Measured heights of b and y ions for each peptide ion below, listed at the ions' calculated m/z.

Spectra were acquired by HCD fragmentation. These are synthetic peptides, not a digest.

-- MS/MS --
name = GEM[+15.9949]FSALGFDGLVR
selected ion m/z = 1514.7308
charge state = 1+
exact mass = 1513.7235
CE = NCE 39
m/z, intensità, assegnazione
175.119, 31, y1
187.071, 4, b2
274.187, 4, y2
334.107, 2, b3
387.271, 2, y3
444.293, 100, y4
559.320, 3, y5
706.388, 3, y6
763.410, 3, y7
876.494, 3, y8
947.531, 7, y9
1034.563, 4, y10
1181.631, 5, y11

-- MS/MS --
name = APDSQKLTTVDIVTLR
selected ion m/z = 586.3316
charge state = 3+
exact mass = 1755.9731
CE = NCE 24
m/z, intensità, assegnazione
169.097, 19, b2
175.119, 5, y1
284.124, 10, b3
288.203, 10, y2
301.205, 5, y5++
389.251, 52, y3
408.253, 10, y7++
421.224, 14, b8++
471.748, 19, b9++
488.319, 100, y4
499.215, 10, b5
521.282, 24, b10++
578.796, 95, b11++
601.403, 43, y5
627.310, 5, b6
629.890, 5, y11++
635.338, 24, b12++
716.430, 100, y6
737.435, 14, y13++
740.394, 5, b7
794.949, 43, y14++
815.499, 19, y7
841.441, 10, b8
843.475, 10, y15++
916.546, 10, y8
942.489, 10, b9
1156.584, 10, b11

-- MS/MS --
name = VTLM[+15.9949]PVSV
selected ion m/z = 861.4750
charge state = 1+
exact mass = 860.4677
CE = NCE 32
m/z, intensità, assegnazione
201.123, 13, b2
205.118, 14, y2
304.187, 4, y3
314.207, 38, b3
401.239, 100, y4
461.243, 59, b4
548.275, 17, y5
558.296, 8, b5
657.364, 9, b6
661.359, 2, y6
744.396, 2, b7

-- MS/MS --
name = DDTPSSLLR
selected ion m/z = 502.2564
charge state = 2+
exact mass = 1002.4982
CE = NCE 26
m/z, intensità, assegnazione
175.119, 3, y1
231.061, 28, b2
288.203, 3, y2
332.109, 15, b3
336.706, 52, y6++
387.229, 19, y7++
401.287, 2, y3
488.319, 6, y4
575.351, 15, y5
672.404, 100, y6
773.452, 10, y7

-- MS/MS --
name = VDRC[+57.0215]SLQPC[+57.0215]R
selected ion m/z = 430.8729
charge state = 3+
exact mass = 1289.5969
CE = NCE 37
m/z, intensità, assegnazione
175.119, 34, y1
215.103, 2, b2
216.605, 10, y3++
309.637, 2, b5++
335.150, 15, y2
371.204, 7, b3
432.202, 100, y3
531.234, 5, b4
538.758, 4, y8++
560.261, 13, y4
596.271, 6, y9++
618.266, 31, b5
673.345, 5, y5
731.350, 14, b6
859.409, 2, b7

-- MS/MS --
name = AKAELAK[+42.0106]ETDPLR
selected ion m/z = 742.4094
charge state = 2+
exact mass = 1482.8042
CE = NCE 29
m/z, intensità, assegnazione
175.119, 10, y1
200.139, 29, b2
271.176, 9, b3
385.256, 100, y3
400.219, 10, b4
500.283, 7, y4
513.303, 17, b5
584.340, 12, b6
601.330, 17, y5
706.891, 18, y12++
730.373, 27, y6
754.446, 14, b7
883.488, 7, b8
900.479, 37, y7
971.516, 60, y8
984.536, 3, b9
1084.600, 40, y9
1099.563, 41, b10
1213.642, 36, y10
1284.679, 68, y11
1309.700, 3, b12

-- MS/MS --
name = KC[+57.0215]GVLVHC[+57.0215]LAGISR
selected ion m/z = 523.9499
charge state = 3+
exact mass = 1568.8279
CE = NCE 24
m/z, intensità, assegnazione
175.119, 3, y1
262.151, 2, y2
289.133, 5, b2
375.235, 1, y3
388.708, 9, y7++
397.721, 29, b7++
432.257, 16, y4
445.223, 1, b4
457.237, 28, y8++
477.736, 33, b8++
503.294, 33, y5
506.771, 5, y9++
534.278, 24, b9++
558.307, 5, b5
563.313, 7, y10++
569.797, 17, b10++
598.307, 3, b11++
612.848, 2, y11++
616.378, 30, y6
641.358, 34, y12++
654.849, 3, b12++
657.375, 24, b6
698.365, 1, b13++
721.374, 100, y13++
776.408, 40, y7
794.434, 6, b7
913.467, 10, y8
1012.536, 3, y9
1125.620, 2, y10

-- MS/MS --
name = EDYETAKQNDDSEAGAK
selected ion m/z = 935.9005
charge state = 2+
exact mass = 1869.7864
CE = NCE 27
m/z, intensità, assegnazione
245.077, 15, b2
275.171, 17, y3
346.208, 27, y4
408.140, 19, b3
537.183, 17, b4
562.283, 39, y6
677.310, 16, y7
732.334, 16, y14++
813.866, 100, y15++
906.380, 36, y9
1034.438, 52, y10
1162.533, 42, y11
1233.571, 24, y12
1334.618, 25, y13
1724.688, 17, b16

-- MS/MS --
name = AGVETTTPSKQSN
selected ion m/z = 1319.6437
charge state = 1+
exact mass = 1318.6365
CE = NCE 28
m/z, intensità, assegnazione
357.177, 3, b4
458.225, 3, b5
476.246, 7, y4
559.272, 2, b6
660.320, 100, b7
761.379, 18, y7
844.405, 4, b9
862.427, 9, y8
963.474, 11, y9
972.500, 9, b10
1092.517, 5, y10
1100.558, 26, b11
1187.590, 14, b12

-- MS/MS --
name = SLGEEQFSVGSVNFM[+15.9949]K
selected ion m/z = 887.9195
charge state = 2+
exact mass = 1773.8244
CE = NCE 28
m/z, intensità, assegnazione
147.113, 7, y1
201.123, 23, b2
258.145, 18, b3
294.148, 21, y2
387.187, 15, b4
441.217, 21, y3
516.230, 15, b5
555.260, 44, y4
630.308, 2, y11++
644.289, 13, b6
654.328, 11, y5
741.360, 17, y6
787.861, 5, y14++
791.357, 14, b7
798.381, 100, y7
844.403, 2, y15++
878.389, 6, b8
897.450, 33, y8
977.457, 4, b9
984.482, 76, y9
1034.479, 2, b10
1131.550, 52, y10
1259.609, 19, y11
1388.651, 16, y12
1574.716, 8, y14